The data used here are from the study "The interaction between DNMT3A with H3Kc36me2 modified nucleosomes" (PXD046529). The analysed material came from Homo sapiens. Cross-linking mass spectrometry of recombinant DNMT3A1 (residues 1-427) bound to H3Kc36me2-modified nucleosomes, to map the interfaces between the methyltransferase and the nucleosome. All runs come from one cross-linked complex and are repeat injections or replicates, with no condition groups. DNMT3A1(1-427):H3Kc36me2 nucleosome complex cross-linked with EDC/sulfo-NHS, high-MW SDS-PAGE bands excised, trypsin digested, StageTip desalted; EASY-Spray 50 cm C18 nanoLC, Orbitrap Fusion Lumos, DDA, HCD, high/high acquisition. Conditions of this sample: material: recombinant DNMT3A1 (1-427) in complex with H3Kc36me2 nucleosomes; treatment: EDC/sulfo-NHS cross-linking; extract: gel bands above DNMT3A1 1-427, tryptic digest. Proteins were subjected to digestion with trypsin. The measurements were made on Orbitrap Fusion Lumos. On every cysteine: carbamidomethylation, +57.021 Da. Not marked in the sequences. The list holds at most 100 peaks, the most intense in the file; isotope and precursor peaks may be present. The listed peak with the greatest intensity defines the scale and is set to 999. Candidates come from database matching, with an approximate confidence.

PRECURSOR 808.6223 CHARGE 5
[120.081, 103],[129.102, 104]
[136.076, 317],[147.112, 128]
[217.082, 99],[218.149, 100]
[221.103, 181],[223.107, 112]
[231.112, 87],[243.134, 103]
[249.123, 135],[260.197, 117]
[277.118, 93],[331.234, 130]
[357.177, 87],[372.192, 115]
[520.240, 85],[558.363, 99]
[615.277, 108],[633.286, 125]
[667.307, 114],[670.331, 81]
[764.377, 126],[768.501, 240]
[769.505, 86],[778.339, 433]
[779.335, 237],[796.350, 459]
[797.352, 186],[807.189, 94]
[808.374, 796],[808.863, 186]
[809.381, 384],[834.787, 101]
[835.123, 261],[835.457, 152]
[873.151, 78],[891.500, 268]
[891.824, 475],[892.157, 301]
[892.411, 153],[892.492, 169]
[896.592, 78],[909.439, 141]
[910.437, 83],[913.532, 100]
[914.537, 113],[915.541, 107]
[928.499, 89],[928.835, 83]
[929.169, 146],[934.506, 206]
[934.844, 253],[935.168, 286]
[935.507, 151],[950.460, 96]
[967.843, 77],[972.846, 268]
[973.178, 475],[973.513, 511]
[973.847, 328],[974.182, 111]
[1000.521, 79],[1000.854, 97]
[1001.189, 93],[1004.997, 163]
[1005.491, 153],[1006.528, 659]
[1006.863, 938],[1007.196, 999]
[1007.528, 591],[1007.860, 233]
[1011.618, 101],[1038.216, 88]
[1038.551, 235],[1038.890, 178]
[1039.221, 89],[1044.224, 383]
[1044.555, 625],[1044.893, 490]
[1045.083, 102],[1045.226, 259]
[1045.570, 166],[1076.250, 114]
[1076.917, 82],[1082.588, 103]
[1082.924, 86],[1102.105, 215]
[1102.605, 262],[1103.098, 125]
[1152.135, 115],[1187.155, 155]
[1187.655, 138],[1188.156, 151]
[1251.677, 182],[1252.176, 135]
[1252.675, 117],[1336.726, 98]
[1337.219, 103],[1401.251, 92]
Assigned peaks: 120.081 [imm. F] | 129.102 [y1-H2O] | 136.076 [imm. Y] | 147.112 [y1] | 217.082 [int TD] | 218.149 [y2] | 243.134 [int LE] | 249.123 [a2] | 277.118 [b2] | 331.234 [y3] | 357.177 [int LEN] | 372.192 [b3-H2O] | 520.240 [int LENY] | 615.277 [b5-H2O] | 633.286 [b5] | 778.339 [b6-H2O] | 796.350 [b6] | 797.352 [b6 M+1] | 834.787 [y23+++] | 835.123 [y23+++ M+1] | 835.457 [y23+++ M+2] | 891.500 [y25+++] | 892.411 [b7-NH3] | 909.439 [b7] | 910.437 [b7 M+1] | 934.506 [y26+++] | 934.844 [y26+++ M+1] | 950.460 [y8-H2O] | 972.846 [y27+++] | 973.178 [y27+++ M+1] | 973.513 [y27+++ M+2] | 973.847 [y27+++ M+3] | 1006.528 [y28+++] | 1006.863 [y28+++ M+1] | 1007.196 [y28+++ M+2] | 1007.528 [y28+++ M+3] | 1044.224 [y29+++] | 1044.555 [y29+++ M+1] | 1044.893 [y29+++ M+2] | 1045.083 [y19++] | 1045.226 [y29+++ M+3] | 1102.105 [y20++] | 1102.605 [y20++ M+1] | 1103.098 [y20++ M+2] | 1187.155 [y22++] | 1187.655 [y22++ M+1] | 1188.156 [y22++ M+2] | 1251.677 [y23++] | 1252.176 [y23++ M+1] | 1252.675 [y23++ M+2] | 1336.726 [y25++] | 1337.219 [y25++ M+1] | 1401.251 [y26++]
Best match: EFLENYLLTDEGLEAVNKDKPLGAVALKSYEEELAK
Posterior probability: 90%
Mods: none; Calculated mass: 4038.0725 Da; Precursor error: +0.6 ppm; Matched intensity: 64%; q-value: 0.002; Species: Escherichia coli